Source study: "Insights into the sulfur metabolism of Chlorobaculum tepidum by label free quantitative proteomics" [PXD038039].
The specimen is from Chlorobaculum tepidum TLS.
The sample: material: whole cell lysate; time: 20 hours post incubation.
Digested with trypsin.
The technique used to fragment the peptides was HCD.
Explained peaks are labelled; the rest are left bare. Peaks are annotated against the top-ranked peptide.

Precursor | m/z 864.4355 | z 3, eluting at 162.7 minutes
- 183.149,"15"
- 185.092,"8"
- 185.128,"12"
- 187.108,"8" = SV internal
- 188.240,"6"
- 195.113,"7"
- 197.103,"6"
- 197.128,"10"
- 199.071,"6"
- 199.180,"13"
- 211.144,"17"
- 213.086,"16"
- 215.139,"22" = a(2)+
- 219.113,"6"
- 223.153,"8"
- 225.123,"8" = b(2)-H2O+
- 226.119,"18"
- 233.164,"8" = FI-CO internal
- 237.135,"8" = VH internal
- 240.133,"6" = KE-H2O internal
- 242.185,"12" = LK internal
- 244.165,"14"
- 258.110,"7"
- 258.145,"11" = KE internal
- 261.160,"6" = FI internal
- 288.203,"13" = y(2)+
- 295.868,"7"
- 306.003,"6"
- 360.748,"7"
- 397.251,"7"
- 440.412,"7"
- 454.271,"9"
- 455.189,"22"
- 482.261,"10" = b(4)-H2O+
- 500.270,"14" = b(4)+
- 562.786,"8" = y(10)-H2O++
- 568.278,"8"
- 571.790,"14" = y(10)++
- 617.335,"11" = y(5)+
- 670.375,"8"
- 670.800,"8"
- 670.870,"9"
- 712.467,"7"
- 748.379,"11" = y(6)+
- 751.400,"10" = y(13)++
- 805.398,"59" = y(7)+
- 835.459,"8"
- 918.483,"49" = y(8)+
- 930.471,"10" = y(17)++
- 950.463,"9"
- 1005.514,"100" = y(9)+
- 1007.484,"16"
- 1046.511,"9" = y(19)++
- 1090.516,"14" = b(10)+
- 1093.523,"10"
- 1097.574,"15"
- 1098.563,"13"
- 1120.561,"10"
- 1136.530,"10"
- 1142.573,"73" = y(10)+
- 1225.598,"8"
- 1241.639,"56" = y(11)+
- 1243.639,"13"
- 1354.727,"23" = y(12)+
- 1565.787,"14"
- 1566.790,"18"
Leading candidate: ELKETMGSVDFIVHSIGMSQNIR, firm
Share of listed intensity explained: 58%; Cleavages seen: 12 of 22; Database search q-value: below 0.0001; From protein: Enoyl-[acyl-carrier-protein] reductase [NADH] (fabI, Q8KFH6); Position in protein: 84-106; Taxon: Chlorobaculum tepidum; Measured neutral mass: 2590.285 Da